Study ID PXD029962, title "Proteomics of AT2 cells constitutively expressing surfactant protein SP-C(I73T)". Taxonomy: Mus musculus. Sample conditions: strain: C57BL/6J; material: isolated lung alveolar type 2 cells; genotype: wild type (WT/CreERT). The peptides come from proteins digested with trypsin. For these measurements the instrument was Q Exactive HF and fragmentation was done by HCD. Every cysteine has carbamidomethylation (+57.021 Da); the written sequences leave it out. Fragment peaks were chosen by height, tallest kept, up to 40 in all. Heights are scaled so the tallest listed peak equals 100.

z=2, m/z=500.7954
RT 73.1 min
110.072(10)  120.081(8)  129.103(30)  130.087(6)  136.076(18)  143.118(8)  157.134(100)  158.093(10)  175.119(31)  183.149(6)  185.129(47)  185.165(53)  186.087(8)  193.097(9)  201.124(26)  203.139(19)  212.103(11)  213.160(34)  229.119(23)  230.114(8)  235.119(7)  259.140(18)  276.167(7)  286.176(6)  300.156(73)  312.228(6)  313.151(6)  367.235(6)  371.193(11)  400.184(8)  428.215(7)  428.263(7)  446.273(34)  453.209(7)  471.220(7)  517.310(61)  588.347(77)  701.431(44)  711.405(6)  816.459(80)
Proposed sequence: ALDLAAGITR
Estimated probability: 0.99
PTMs: none
Calculated monoisotopic mass: 999.5713 Da
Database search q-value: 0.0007
Source protein: Receptor expression-enhancing protein 6 (Reep6, Q9JM62)
Precursor neutral mass: 999.576 Da
Peaks accounted for:
a2	157.134
y1-NH3	158.093
y1	175.119
b2	185.129
int(LD-CO)	201.124
int(LD)	229.119
y2-NH3	259.140
y2	276.167
b3	300.156
int(DLAA)	371.193
y4-H2O	428.263
y4	446.273
y5	517.310
y6	588.347
y7	701.431
y8	816.459